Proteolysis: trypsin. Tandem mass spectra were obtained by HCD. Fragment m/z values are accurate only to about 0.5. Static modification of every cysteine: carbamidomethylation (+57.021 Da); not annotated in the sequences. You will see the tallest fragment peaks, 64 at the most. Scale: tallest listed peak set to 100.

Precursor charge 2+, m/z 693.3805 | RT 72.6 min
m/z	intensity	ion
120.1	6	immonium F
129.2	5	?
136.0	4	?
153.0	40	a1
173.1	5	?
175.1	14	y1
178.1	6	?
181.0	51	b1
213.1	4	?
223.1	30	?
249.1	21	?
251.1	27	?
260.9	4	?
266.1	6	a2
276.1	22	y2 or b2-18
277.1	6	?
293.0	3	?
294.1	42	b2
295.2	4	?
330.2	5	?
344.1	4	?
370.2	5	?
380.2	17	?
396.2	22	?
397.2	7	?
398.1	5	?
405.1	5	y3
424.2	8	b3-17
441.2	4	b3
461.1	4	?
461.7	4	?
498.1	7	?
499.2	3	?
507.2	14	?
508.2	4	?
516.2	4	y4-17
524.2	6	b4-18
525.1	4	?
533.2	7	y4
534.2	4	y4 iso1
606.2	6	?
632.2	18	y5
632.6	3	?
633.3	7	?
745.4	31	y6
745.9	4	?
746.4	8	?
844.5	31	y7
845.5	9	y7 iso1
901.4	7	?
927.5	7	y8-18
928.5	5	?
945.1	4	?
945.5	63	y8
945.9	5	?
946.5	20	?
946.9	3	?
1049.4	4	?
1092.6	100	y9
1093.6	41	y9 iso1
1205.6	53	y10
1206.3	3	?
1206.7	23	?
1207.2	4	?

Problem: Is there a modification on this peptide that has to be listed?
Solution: Yes, record carbamylation on the N-terminus.

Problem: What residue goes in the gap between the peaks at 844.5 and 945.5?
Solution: The distance between the peaks is 101.0, which fits the residue mass of threonine (T), 101.0.

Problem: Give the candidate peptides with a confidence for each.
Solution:
1) (carb)-HLFTVLVQETR [very likely]

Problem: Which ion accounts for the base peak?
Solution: mz=1092.6; ion=y9; description=the last 9 residues (FTVLVQETR), charge 1+